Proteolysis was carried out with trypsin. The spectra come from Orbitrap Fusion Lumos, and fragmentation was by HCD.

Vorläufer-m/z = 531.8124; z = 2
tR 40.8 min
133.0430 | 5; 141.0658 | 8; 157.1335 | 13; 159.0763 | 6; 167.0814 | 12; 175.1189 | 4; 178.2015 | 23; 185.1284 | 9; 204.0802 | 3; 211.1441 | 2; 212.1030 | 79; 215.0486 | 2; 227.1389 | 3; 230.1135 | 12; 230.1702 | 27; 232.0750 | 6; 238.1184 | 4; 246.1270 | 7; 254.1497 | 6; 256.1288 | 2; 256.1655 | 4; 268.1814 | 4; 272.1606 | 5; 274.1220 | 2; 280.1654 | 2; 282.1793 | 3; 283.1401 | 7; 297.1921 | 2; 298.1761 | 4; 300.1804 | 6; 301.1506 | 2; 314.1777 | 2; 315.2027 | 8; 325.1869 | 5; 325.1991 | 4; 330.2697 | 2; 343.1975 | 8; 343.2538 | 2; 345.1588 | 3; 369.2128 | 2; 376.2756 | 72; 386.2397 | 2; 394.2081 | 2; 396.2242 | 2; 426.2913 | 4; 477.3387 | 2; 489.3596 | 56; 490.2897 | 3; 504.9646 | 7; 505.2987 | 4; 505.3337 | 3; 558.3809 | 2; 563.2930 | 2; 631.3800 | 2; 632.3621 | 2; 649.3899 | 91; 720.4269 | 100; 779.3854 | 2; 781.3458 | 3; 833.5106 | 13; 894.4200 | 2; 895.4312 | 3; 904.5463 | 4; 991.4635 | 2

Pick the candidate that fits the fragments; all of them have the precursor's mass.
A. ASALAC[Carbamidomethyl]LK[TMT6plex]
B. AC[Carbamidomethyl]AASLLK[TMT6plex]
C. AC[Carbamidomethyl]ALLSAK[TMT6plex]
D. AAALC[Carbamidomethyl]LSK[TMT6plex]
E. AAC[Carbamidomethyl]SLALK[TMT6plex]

Option A: ASALAC[Carbamidomethyl]LK[TMT6plex]. The matched b and y ions number 9 for A, 3 for B, 2 for C, 1 for D and 2 for E.

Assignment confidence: high, 99%
Ions assigned: {"y1": 376.2756, "y2": 489.3596, "y3": 649.3899, "y4": 720.4269, "y5": 833.5106, "y6": 904.5463, "b2": 159.0763, "b3": 230.1135, "b4": 343.1975, "y3-H2O": 631.3800, "y3-NH3": 632.3621, "b2-H2O": 141.0658, "b3-H2O": 212.1030, "b4-H2O": 325.1869, "b5-H2O": 396.2242, "a4": 315.2027, "int(AL-CO)": 157.1335, "int(AL)": 185.1284, "int(AC[Carbamidomethyl]-CO)": 204.0802, "int(AC[Carbamidomethyl])": 232.0750, "int(C[Carbamidomethyl]L-CO)": 246.1270, "int(SAL-H2O)": 254.1497, "int(ALA)": 256.1655, "int(SAL)": 272.1606, "int(C[Carbamidomethyl]L)": 274.1220, "int(LAC[Carbamidomethyl])": 345.1588, "imm. C(cam)": 133.0430, "cleaved tag": 230.1702}